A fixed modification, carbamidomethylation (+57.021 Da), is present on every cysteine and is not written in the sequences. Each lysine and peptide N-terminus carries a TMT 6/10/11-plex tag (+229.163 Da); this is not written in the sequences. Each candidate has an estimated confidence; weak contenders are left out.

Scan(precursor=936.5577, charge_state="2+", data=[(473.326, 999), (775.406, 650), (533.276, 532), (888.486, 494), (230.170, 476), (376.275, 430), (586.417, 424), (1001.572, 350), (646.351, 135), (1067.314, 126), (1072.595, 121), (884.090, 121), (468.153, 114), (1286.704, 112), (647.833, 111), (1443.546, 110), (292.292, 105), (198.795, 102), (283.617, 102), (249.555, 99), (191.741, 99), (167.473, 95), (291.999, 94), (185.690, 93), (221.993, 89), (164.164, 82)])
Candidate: SSEIEILAVDLPK (0.99)
Calculated mass: 1871.1021 Da
Bonds covered: 9 of 12
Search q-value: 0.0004
Observed mass: 1871.101 Da
Residues whose order the peaks leave open: S1-E3, V9-D10
Matched peaks:
230.170: whole tag
376.275: y1
473.326: y2
533.276: b3
586.417: y3
646.351: b4
775.406: b5
888.486: b6
1001.572: b7
1072.595: b8
1286.704: b10

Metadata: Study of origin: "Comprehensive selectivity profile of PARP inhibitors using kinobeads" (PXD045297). Taxon: Homo sapiens. Experimental condition: material: lysate mix of HEK293, K-562, HepG2 cells and placenta; method: kinobeads pull-down, TMT labelled. The protease used was trypsin.